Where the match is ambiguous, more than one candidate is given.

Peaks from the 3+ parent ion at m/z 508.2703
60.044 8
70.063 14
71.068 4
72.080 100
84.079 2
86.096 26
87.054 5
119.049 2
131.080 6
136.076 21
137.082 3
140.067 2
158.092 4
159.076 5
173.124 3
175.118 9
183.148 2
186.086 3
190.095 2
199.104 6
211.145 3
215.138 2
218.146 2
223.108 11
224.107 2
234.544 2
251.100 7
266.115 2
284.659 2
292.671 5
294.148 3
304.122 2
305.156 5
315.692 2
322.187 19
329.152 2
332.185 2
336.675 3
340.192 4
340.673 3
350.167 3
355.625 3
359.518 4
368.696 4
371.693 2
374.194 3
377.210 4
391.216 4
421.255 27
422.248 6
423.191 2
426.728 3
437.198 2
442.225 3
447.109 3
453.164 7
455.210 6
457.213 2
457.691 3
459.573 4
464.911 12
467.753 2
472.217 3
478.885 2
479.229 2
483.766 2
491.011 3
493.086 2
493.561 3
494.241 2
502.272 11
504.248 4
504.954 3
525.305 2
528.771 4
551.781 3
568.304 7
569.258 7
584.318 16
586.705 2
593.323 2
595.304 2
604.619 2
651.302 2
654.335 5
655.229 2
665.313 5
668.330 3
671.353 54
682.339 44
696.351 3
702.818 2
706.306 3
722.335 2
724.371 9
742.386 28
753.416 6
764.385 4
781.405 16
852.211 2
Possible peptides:
#1 LPELDNVASYVFR 99%
Mods: none
Explained intensity: 73%
Backbone bonds with an ion: 10 of 12
Neutral mass: 1521.789 Da
Annotated peaks:
72.080: immonium V
671.353: y5
682.339: b6
742.386: y6
421.255: y3
86.096: immonium L/I
136.076: immonium Y
322.187: y2
781.405: b7
584.318: y4
70.063: immonium P
223.108: int. SY-CO
502.272: parent-H2O+++
175.118: y1
724.371: y6-H2O
60.044: immonium S
251.100: int. SY
568.304: b5
569.258: int. PELDN
753.416: a7
455.210: int. PELD
131.080: int. AS-CO
159.076: int. AS
654.335: y5-NH3
305.156: y2-NH3
665.313: b6-NH3
87.054: immonium N
764.385: b7-NH3
158.092: y1-NH3
340.192: b3
350.167: int. SYV
442.225: int. LDNV
696.351: y12-H2O++
211.145: b2
371.693: y6++
183.148: a2

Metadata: Material from Haloferax mediterranei ATCC 33500 was analysed. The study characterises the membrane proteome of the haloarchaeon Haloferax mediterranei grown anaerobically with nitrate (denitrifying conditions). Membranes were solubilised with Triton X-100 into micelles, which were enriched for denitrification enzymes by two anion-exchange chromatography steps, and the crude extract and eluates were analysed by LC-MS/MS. Conditions of this sample: strain: R-4 (ATCC 33500); material: membrane fraction (detergent micelles); genotype: wild type; treatment: anaerobic with 50 mM nitrate (denitrifying); time: 6 days anaerobic incubation; medium: 20% salt water with 0.5% yeast extract; extract: Triton X-100 solubilised membrane proteins; method: reversed-phase peptide LC, positive ESI QTOF, Auto MS/MS. Enzyme: trypsin. Frag. method: CID.